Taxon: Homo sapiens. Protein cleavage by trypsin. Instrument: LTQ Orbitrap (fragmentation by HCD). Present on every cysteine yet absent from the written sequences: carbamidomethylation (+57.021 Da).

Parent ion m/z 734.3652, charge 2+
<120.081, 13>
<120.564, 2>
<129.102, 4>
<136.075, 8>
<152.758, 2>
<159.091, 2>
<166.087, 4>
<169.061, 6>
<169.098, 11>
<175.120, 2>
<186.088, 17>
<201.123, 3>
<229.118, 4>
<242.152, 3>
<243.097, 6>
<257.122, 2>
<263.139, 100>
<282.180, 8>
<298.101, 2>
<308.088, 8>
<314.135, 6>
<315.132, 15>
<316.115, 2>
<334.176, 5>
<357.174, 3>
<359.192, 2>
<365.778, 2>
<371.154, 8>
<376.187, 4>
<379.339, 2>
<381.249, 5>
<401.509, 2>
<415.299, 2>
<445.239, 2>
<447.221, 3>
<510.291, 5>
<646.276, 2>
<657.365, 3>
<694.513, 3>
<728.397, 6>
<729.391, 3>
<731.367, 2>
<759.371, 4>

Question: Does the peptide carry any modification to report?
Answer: None.

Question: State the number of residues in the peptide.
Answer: 13 residues long.

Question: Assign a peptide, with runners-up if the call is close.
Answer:
1. GQEYPAIVEFAPF (99%)

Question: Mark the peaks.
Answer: 120.081 [immonium F], 136.075 [immonium Y], 166.087 [y1], 169.061 [b2-NH3], 169.098 [internal PA], 186.088 [b2], 201.123 [internal VE-CO], 229.118 [internal VE], 263.139 [y2], 282.180 [internal PAI], 298.101 [b3-NH3], 315.132 [b3], 334.176 [y3], 376.187 [internal VEF], 381.249 [internal PAIV], 510.291 [internal PAIVE], 646.276 [b6], 657.365 [internal PAIVEF], 759.371 [b7]

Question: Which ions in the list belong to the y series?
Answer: y1, y2 and y3.

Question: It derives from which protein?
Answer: Regulator of nonsense transcripts 3B (UPF3B, Q9BZI7), residues 124 to 136.

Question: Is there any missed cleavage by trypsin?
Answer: There are none.